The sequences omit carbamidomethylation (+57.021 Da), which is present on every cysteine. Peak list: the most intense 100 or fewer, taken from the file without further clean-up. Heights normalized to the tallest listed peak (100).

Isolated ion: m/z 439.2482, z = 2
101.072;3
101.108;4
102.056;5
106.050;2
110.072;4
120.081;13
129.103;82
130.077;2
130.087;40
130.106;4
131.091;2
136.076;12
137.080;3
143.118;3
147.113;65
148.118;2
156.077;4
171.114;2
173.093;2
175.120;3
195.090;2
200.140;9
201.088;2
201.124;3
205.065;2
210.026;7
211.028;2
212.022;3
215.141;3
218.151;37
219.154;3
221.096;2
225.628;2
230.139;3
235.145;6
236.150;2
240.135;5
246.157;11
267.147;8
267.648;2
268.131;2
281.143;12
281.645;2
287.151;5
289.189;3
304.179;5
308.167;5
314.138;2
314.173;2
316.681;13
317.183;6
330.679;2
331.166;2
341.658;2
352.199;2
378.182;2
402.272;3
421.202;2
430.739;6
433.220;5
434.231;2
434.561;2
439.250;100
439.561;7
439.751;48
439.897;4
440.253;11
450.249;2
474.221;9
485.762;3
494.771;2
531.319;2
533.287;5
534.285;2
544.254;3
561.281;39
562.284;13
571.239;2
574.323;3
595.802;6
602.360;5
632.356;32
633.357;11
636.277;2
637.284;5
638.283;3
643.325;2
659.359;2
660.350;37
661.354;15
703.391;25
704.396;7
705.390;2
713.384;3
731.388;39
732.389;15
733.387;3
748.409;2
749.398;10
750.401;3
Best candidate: FREQVAK (high)
Mods: none
Theoretical neutral mass: 876.4818 Da
Precursor error: +0.1 ppm
Share of listed intensity explained: 77%
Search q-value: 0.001
Fragment matches:
439.250 → parent(2+)
129.103 → y1-18
147.113 → y1
439.751 → parent(2+)+i
130.087 → y1-17
561.281 → b4
731.388 → b6
218.151 → y2
660.350 → b5
632.356 → a5
703.391 → a6
661.354 → b5+i
732.389 → b6+i
120.081 → imm(F)
562.284 → b4+i
281.143 → b4(2+)
440.253 → parent(2+)+2i
633.357 → a5+i
200.140 → y2-18
704.396 → a6+i
430.739 → parent-17(2+)
533.287 → a4
287.151 → b2-17
102.056 → imm(E)
433.220 → b3
304.179 → b2
130.106 → y1-18+i
101.108 → imm(K)
713.384 → b6-18
201.124 → y2-17
544.254 → b4-17
733.387 → b6+2i
574.323 → y5
101.072 → imm(Q)
143.118 → internal-VA-28
219.154 → y2+i
281.645 → b4(2+)+i
171.114 → internal-VA
330.679 → b5(2+)
643.325 → b5-17
148.118 → y1+i
131.091 → y1-17+i

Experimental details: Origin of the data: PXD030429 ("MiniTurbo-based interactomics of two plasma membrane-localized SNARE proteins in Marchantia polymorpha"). Origin (species): Marchantia polymorpha. Cleaved with trypsin. The fragmentation method was HCD, and the measurements were made on Q Exactive.